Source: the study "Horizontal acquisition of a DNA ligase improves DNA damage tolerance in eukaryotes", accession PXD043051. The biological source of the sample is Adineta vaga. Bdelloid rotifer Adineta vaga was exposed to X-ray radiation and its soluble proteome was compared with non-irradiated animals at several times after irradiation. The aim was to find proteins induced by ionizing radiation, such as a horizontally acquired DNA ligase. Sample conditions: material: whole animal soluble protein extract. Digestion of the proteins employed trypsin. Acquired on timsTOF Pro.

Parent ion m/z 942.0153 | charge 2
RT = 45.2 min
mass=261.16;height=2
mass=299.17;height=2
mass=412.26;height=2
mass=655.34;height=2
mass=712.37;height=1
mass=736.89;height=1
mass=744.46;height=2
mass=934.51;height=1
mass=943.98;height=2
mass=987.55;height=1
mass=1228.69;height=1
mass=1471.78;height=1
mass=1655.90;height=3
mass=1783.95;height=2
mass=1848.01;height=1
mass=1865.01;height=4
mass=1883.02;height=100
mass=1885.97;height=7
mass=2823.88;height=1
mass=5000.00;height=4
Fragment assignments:
ion	m/z
y2	261.16
y6	744.46
y8	987.55
y11	1228.69
y13	1471.78
y15	1655.90
y16	1783.95
b3	299.17
b4	412.26
b6	655.34
b7	712.37
precursor	1883.02
Putative peptide: VQALNEGLAQDKIELNK - 90%
Formula: C81H139N23O28
Theoretical neutral mass: 1882.0160 Da
Intensity explained: 84%
Precursor neutral mass: 1882.016 Da